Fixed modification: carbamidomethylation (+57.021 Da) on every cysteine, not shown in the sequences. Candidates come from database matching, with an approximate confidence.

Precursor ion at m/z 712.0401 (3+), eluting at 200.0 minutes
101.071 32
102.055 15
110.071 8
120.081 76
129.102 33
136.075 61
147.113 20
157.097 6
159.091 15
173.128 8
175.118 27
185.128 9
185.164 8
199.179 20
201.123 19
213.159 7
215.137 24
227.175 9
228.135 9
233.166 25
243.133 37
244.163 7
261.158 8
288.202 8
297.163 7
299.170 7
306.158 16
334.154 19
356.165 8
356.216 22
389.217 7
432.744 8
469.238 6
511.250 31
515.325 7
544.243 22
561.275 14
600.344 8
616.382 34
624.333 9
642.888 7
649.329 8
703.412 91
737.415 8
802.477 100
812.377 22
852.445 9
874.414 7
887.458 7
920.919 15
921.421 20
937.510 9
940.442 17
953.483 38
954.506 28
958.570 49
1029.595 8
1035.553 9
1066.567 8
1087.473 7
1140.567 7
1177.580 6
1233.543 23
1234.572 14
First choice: WFLNGQEETAGVVSTNLIR
Confidence in the match: very strong
PTMs: none
Theoretical neutral mass: 2133.0855 Da
Precursor mass error: +6.1 ppm
Bond coverage: 11 of 18
Protein's organism: Homo sapiens
Neutral mass: 2133.098 Da
Stretches of unproven order: W1-F2, L3-N4, G5-T9, N16-L17
Marked peaks: {"y1+ +R": 175.118, "y2+ +I": 288.202, "y4+ +NL": 515.325, "y5+ +T": 616.382, "y6+ +S": 703.412, "y7+ +V": 802.477, "y9+ +GV": 958.570, "y10+ +A": 1029.595, "b2+ +WF": 334.154, "b4+ +LN": 561.275, "b11+": 1233.543, "b9-H2O+": 1087.473, "a2+": 306.158, "internal-GV-CO": 129.102, "internal-GV": 157.097, "internal-LI-CO": 199.179, "internal-LI": 227.175, "internal-LN": 228.135, "internal-FL-CO": 233.166, "internal-FL": 261.158, "imm. Q": 101.071, "imm. E": 102.055, "imm. F": 120.081, "imm. W": 159.091}

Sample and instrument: The biological material was derived from Homo sapiens. Recorded for this sample: material: breast tumour tissue (FFPE) spiked with super-SILAC mix. The proteins were cleaved with trypsin. Fragmentation type: HCD.